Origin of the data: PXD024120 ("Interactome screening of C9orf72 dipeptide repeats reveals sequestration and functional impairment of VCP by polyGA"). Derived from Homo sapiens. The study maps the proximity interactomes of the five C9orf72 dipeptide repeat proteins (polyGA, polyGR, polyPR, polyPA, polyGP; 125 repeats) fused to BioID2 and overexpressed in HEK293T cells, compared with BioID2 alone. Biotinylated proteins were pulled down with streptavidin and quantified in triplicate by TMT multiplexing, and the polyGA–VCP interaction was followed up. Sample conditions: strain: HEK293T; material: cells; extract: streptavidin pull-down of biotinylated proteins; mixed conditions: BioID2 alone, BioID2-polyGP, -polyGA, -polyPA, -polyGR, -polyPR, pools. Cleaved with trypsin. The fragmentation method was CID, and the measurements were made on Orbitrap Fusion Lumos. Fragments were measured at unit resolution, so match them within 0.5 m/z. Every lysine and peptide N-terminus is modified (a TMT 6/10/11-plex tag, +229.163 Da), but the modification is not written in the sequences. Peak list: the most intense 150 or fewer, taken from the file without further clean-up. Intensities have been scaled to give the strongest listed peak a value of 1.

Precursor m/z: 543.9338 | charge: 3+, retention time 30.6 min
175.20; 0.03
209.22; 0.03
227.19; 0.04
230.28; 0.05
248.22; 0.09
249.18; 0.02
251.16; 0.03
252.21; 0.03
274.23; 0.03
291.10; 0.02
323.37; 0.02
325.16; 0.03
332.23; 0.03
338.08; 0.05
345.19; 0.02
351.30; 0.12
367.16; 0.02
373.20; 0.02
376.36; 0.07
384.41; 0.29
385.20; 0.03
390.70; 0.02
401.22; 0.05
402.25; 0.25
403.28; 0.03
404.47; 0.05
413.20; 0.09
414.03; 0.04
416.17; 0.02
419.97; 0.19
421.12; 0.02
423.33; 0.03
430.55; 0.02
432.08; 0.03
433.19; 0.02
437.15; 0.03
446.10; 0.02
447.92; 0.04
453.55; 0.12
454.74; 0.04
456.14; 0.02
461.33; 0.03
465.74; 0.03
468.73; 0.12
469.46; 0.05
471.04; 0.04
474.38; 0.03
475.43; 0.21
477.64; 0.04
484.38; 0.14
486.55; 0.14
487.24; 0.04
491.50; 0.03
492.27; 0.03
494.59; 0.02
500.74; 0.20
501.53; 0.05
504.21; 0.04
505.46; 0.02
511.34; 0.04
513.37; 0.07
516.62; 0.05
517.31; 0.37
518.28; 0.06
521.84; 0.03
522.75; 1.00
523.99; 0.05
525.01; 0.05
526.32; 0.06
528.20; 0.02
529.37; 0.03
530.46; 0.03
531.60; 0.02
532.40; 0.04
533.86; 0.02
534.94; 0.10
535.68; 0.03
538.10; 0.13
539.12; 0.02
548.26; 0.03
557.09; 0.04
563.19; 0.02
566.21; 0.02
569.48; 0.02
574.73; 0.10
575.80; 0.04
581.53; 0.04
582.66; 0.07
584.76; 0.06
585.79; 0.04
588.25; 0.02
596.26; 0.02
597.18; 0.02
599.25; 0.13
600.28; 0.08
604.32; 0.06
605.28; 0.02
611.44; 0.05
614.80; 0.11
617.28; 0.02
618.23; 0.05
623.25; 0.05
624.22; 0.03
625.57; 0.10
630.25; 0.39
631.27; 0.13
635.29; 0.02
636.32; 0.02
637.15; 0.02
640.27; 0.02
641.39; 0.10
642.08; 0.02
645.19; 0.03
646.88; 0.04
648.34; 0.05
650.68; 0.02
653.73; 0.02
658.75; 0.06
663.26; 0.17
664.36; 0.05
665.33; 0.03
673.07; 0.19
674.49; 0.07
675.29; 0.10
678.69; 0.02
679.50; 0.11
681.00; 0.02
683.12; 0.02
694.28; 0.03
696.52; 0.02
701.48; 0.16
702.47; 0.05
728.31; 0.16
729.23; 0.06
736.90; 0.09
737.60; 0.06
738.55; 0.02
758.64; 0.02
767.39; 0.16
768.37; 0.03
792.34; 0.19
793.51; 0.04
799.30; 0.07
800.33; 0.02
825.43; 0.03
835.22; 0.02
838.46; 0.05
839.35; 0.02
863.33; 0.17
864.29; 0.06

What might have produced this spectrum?
  GNM[+15.9949]DEAHIDQVR [99%]

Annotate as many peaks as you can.
630.25: y5
517.31: y4
384.41: y6++
402.25: y3
500.74: b7++
792.34: b5
419.97: y7++
663.26: b4
863.33: b6
767.39: y6
728.31: b11++
484.38: y8++
631.27: y5 isotope
538.10: precursor-H2O+++
614.80: b9++
518.28: y4 isotope
864.29: b6 isotope
838.46: y7
664.36: b4 isotope
401.22: b2
793.51: b5 isotope
768.37: y6 isotope
403.28: y3 isotope
548.26: b3
839.35: y7 isotope

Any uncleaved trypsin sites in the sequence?
No missed sites.

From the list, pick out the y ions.
y3, y4, y5, y6, y7 and y8.

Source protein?
Lysine-rich nucleolar protein 1 (KNOP1, Q1ED39), residues 320 to 331.

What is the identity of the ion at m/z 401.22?
mz=401.22; ion=b2; description=the first 2 residues (GN), charge 1+